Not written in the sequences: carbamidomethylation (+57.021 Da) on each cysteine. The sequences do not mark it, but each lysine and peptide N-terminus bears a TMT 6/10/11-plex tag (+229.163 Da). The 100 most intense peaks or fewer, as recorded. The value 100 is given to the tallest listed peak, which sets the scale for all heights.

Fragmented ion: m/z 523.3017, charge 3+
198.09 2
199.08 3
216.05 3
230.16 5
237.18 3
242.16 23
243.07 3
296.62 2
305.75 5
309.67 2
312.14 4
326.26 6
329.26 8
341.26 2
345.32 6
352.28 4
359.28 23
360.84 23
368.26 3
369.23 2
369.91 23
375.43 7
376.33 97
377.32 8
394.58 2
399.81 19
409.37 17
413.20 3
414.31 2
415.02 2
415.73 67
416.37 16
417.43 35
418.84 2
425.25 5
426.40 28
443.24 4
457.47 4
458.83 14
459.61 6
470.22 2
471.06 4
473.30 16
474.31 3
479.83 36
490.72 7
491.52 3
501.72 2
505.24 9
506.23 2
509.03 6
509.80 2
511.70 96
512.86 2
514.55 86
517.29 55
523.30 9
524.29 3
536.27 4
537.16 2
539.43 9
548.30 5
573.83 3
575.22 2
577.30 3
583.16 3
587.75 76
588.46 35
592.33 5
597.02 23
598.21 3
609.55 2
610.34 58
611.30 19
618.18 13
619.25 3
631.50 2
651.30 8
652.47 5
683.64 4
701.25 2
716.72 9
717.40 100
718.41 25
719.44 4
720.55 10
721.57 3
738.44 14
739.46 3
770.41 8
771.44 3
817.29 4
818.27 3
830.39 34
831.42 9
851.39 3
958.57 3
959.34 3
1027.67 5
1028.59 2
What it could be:
- DCLVLQSFK (almost certain)
Modifications: only the fixed ones; Formula: C65[13C]8H120N14[15N]2O19S; Precursor error: -0.8 ppm; Share of listed intensity explained: 64%; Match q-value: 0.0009; Residues the ladder does not order: S7-F8
Annotation:
- y1 +K, 376.33
- y3 +SF, 610.34
- y4 +Q, 738.44
- y4 2+, 369.91
- y5 2+ +L, 426.40
- b1 +D, 345.32
- b2 +C, 505.24
- b3 +L, 618.18
- b4 +V, 717.40
- b5 +L, 830.39
- b5 2+, 415.73
- b6 +Q, 958.57
- b6 2+, 479.83
- b8 2+ +SF, 597.02
- y3-H2O, 592.33
- y4-H2O 2+, 360.84
- y5-H2O 2+, 417.43
- b7-H2O 2+, 514.55
- b8-H2O 2+, 587.75
- b4 2+ or y1-NH3, 359.28
- p-H2O 3+, 517.29
- y1 M+1, 377.32
- b2 M+1, 506.23
- y3 M+1, 611.30
- b3 M+1, 619.25
- b4 M+1, 718.41
- y4 M+1, 739.46
- b5 M+1, 831.42

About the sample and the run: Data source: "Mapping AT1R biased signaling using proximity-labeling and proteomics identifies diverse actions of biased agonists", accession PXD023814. organism=Homo sapiens. Protein cleavage by trypsin. Precursor fragmentation: CID. MS2 resolution: low (0.5 m/z tolerance).